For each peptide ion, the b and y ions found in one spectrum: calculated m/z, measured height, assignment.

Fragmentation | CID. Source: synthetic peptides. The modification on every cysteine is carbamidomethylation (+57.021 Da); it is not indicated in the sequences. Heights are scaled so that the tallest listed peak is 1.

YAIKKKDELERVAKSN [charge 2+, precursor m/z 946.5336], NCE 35
* (348.19) 0.030 [y3]
* (476.29) 0.070 [b4]
* (604.38) 0.180 [b5]
* (644.85) 0.020 [y11²⁺]
* (674.39) 0.290 [y6]
* (708.89) 0.140 [y12²⁺]
* (732.48) 0.150 [b6]
* (772.94) 0.590 [y13²⁺]
* (803.44) 0.180 [y7]
* (829.48) 0.530 [y14²⁺]
* (847.50) 0.380 [b7]
* (865.00) 0.040 [y15²⁺]
* (916.52) 0.400 [y8]
* (976.55) 0.130 [b8]
* (1045.56) 0.830 [y9]
* (1089.63) 0.110 [b9]
* (1160.59) 0.750 [y10]
* (1218.67) 0.230 [b10]
* (1288.69) 1.000 [y11]
* (1416.78) 0.530 [y12]
* (1544.88) 0.050 [y13]

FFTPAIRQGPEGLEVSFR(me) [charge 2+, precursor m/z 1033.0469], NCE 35
* (396.19) 0.020 [b3]
* (423.24) 0.050 [y3]
* (493.24) 0.020 [b4]
* (509.78) 0.020 [b9²⁺]
* (522.30) 0.270 [y4]
* (524.28) 0.020 [y9²⁺]
* (552.79) 0.030 [y10²⁺]
* (564.28) 0.030 [b5]
* (616.82) 0.030 [y11²⁺]
* (651.35) 0.070 [y5]
* (677.37) 0.030 [b6]
* (694.87) 0.080 [y12²⁺]
* (707.88) 0.010 [b13²⁺]
* (751.41) 0.030 [y13²⁺]
* (764.43) 0.090 [y6]
* (772.40) 0.060 [b14²⁺]
* (821.45) 1.000 [y7]
* (821.93) 0.120 [b15²⁺]
* (833.47) 0.200 [b7]
* (835.45) 0.230 [y15²⁺]
* (865.45) 0.020 [b16²⁺]
* (885.98) 0.100 [y16²⁺]
* (938.98) 0.050 [b17²⁺]
* (950.49) 0.050 [y8]
* (959.51) 0.070 [y17²⁺]
* (961.53) 0.130 [b8]
* (1018.55) 0.180 [b9]
* (1047.55) 0.140 [y9]
* (1104.57) 0.420 [y10]
* (1115.60) 0.030 [b10]
* (1232.63) 0.200 [y11]
* (1244.64) 0.680 [b11]
* (1301.66) 0.170 [b12]
* (1388.73) 0.030 [y12]
* (1414.75) 0.110 [b13]
* (1543.79) 0.360 [b14]
* (1642.86) 0.160 [b15]
* (1669.90) 0.020 [y15]
* (1729.89) 0.050 [b16]
* (1876.96) 0.220 [b17]

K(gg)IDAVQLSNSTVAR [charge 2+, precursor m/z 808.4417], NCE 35
* (246.16) 0.040 [y2]
* (345.22) 0.040 [y3]
* (356.23) 0.130 [b2]
* (446.27) 0.050 [y4]
* (471.26) 0.140 [b3]
* (485.27) 0.020 [b8²⁺]
* (533.30) 0.110 [y5]
* (542.29) 0.130 [b4]
* (573.32) 0.010 [y11²⁺]
* (630.83) 0.010 [y12²⁺]
* (636.33) 0.010 [b11²⁺]
* (641.36) 0.520 [b5]
* (647.35) 0.180 [y6]
* (685.87) 0.020 [b12²⁺]
* (687.37) 0.010 [y13²⁺]
* (734.38) 0.660 [y7]
* (769.42) 0.230 [b6]
* (847.46) 0.470 [y8]
* (882.50) 0.310 [b7]
* (969.54) 0.090 [b8]
* (975.52) 1.000 [y9]
* (1074.59) 0.340 [y10]
* (1083.58) 0.050 [b9]
* (1145.63) 0.320 [y11]
* (1170.61) 0.040 [b10]
* (1260.65) 0.740 [y12]
* (1271.66) 0.030 [b11]
* (1370.73) 0.070 [b12]
* (1373.74) 0.030 [y13]
* (1441.76) 0.050 [b13]

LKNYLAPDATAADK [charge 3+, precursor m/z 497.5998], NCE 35
* (316.69) 0.020 [b5²⁺]
* (352.21) 0.090 [b6²⁺]
* (394.69) 1.000 [y8²⁺]
* (400.74) 0.010 [b7²⁺]
* (404.21) 0.010 [y4]
* (430.21) 0.100 [y9²⁺]
* (458.25) 0.020 [b8²⁺]
* (505.26) 0.020 [y5]
* (576.30) 0.020 [y6]
* (625.31) 0.010 [y12²⁺]
* (632.38) 0.050 [b5]
* (691.33) 0.030 [y7]
* (703.41) 0.360 [b6]
* (788.38) 0.180 [y8]
* (859.42) 0.020 [y9]

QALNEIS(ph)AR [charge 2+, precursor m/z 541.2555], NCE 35
* (175.12) 0.090 [y1]
* (200.10) 0.020 [b2]
* (246.16) 0.070 [y2]
* (313.19) 1.000 [b3]
* (328.14) 0.030 [y5²⁺]
* (385.17) 0.070 [y6²⁺]
* (413.15) 0.400 [y3]
* (427.23) 0.030 [b4]
* (441.71) 0.170 [y7²⁺]
* (477.23) 0.060 [y8²⁺]
* (526.24) 0.250 [y4]
* (556.27) 0.010 [b5]
* (655.28) 0.070 [y5]
* (669.36) 0.040 [b6]
* (769.32) 0.110 [y6]
* (882.41) 0.080 [y7]
* (907.39) 0.010 [b8]
* (953.45) 0.010 [y8]

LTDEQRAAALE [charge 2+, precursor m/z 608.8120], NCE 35
* (215.14) 0.030 [b2]
* (261.14) 0.210 [y2]
* (330.17) 0.030 [b3]
* (332.18) 0.100 [y3]
* (372.19) 0.010 [b6²⁺]
* (403.22) 0.040 [y4]
* (407.71) 0.020 [b7²⁺]
* (443.22) 0.040 [b8²⁺]
* (444.23) 0.020 [y8²⁺]
* (459.21) 0.050 [b4]
* (474.26) 0.030 [y5]
* (478.74) 0.430 [b9²⁺]
* (501.75) 0.050 [y9²⁺]
* (535.29) 1.000 [b10²⁺]
* (552.27) 0.060 [y10²⁺]
* (587.27) 0.080 [b5]
* (630.36) 0.100 [y6]
* (743.37) 0.090 [b6]
* (758.42) 0.080 [y7]
* (814.41) 0.120 [b7]
* (885.44) 0.410 [b8]
* (887.46) 0.050 [y8]
* (956.48) 0.680 [b9]
* (1002.49) 0.140 [y9]
* (1069.56) 0.160 [b10]